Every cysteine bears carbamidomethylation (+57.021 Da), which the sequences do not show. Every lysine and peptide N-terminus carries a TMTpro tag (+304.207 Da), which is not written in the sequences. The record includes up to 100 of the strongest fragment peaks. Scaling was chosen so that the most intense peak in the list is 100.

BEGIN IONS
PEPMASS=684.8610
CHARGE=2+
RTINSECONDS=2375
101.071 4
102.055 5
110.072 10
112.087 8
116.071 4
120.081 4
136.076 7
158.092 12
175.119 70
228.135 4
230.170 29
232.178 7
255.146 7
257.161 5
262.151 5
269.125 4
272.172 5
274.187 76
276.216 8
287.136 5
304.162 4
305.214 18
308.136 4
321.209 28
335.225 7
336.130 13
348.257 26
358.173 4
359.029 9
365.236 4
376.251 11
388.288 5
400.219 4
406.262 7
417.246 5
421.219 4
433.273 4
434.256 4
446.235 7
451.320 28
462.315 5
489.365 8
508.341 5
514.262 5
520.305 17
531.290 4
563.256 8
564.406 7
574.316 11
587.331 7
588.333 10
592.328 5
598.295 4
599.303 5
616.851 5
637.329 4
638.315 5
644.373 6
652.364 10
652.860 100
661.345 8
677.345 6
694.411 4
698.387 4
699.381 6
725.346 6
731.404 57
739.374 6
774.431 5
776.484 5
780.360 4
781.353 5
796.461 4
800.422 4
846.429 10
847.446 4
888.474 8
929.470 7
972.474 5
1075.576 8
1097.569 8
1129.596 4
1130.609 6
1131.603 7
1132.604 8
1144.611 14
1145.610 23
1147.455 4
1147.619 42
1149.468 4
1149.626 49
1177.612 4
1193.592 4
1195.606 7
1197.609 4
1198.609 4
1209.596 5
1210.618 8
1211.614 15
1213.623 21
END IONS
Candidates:
1. AM[+15.9949]DSINLER (99%)
Theoretical neutral mass: 1367.7040 Da
Precursor mass error: +2.5 ppm
Explained intensity: 38%
Backbone bonds with an ion: 8 of 8
Peaks accounted for:
y_1 175.12
y_2 304.16
y_3 417.25
y_4 531.29
y_5 644.37
y_6 731.40
y_7 846.43
b_1 376.25
b_3 638.32
b_4 725.35
y_1-NH3 158.09
y_2-NH3 287.14
y_3-NH3 400.22
y_4-NH3 514.26
y_8-CH4SO 929.47
b_3-CH4SO 574.32
b_4-CH4SO 661.35
b_5-CH4SO 774.43
b_6-CH4SO 888.47
b_8-CH4SO 1130.61
a_1 348.26
p-CH4SO²⁺ 652.86
E immonium 102.06
R-NH3 immonium 112.09
intact tag 305.21
b_8-CH4SO iso1 1131.60
b_8-CH4SO iso2 1132.60

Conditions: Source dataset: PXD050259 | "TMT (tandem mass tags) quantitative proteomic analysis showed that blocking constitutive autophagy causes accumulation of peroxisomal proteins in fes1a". Taxonomy: Arabidopsis thaliana. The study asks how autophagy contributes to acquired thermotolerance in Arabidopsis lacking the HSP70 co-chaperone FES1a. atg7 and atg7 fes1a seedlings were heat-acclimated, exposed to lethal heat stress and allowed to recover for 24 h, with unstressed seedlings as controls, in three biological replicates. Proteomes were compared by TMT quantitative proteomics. Conditions of this sample: material: seedlings; medium: MS solid medium. The enzyme used for digestion was trypsin. Acquisition details: instrument Q Exactive HF, fragmentation HCD.